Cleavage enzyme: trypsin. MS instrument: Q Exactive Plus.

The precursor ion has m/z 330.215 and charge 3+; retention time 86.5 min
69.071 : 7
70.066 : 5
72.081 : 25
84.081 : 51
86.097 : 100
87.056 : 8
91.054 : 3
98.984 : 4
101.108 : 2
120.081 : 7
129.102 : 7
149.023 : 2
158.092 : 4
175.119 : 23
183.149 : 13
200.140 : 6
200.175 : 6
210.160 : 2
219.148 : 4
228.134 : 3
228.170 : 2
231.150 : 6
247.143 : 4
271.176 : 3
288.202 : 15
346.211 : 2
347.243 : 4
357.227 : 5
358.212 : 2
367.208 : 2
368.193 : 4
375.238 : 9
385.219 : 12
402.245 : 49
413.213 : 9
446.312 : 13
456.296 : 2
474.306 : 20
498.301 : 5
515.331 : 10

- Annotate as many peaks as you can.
  immonium V = 72.081, immonium K-NH3 = 84.081, immonium L/I = 86.097, immonium N = 87.056, a1+ = 101.108, immonium F = 120.081, y1-NH3+ = 158.092, y1+ = 175.119, int IN-CO = 200.140, a2+ = 200.175, b2-H2O+ = 210.160, int VF-CO = 219.148, int IN = 228.134, b2+ = 228.170, int VF = 247.143, y2-NH3+ = 271.176, y2+ = 288.202, int VFV = 346.211, a3+ = 347.243, b3-H2O+ = 357.227, b3-NH3+ = 358.212, b3+ = 375.238, y3-NH3+ = 385.219, y3+ = 402.245, a4+ = 446.312, b4-H2O+ = 456.296, b4+ = 474.306, y4-NH3+ = 498.301, y4+ = 515.331

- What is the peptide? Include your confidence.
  {"KVFVINLR": 0.99}

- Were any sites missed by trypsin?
  Uncut after K1; total 1.

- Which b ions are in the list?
  b2, b3 and b4.